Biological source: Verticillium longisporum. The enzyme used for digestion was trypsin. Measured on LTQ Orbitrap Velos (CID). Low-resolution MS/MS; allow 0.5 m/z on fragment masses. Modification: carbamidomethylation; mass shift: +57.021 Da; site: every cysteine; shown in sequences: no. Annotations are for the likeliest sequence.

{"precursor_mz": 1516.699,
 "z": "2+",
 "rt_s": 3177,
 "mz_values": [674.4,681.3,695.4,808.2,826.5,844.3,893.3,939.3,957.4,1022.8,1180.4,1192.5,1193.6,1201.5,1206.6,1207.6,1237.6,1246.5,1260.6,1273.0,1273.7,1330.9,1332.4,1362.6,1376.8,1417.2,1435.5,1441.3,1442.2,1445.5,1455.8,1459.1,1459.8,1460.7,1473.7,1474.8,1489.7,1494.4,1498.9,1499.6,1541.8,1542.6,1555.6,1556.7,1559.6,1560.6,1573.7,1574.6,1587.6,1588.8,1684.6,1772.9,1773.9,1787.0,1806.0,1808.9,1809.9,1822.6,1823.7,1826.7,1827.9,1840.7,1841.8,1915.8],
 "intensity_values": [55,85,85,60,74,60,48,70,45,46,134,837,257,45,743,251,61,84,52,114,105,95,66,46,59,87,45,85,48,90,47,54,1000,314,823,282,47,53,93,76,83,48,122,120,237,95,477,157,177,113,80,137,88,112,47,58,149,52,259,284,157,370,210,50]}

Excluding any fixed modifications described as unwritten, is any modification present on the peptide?
Modifications to report: none.

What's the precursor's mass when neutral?
3031.383 Da, i.e. (m/z − 1.00728) × 2.

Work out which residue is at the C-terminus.
Lysine (K)

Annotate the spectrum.
| m/z | ion |
|---|---|
| 674.4 | b7 |
| 681.3 | y6 |
| 826.5 | b9-H2O |
| 844.3 | b9 |
| 893.3 | y8 |
| 939.3 | b10-H2O |
| 957.4 | b10 |
| 1180.4 | y22^2+ |
| 1206.6 | y11 |
| 1207.6 | y11 iso1 |
| 1237.6 | y23^2+ |
| 1246.5 | b12 |
| 1273.0 | y24^2+ |
| 1330.9 | y25^2+ |
| 1376.8 | y13 |
| 1445.5 | b14 |
| 1455.8 | y14-H2O |
| 1473.7 | y14 |
| 1474.8 | y14 iso1 |
| 1541.8 | b15-H2O |
| 1559.6 | b15 |
| 1560.6 | b15 iso1 |
| 1587.6 | y15 |
| 1787.0 | y17 |
| 1808.9 | b18-H2O |
| 1809.9 | b18-NH3 |
| 1826.7 | b18 |
| 1827.9 | b18 iso1 |
| 1915.8 | y18 |

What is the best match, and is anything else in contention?
LSGDDADGLLCEAQNPGLPSEVITCGESK
Probability correct: 99%

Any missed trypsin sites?
Zero.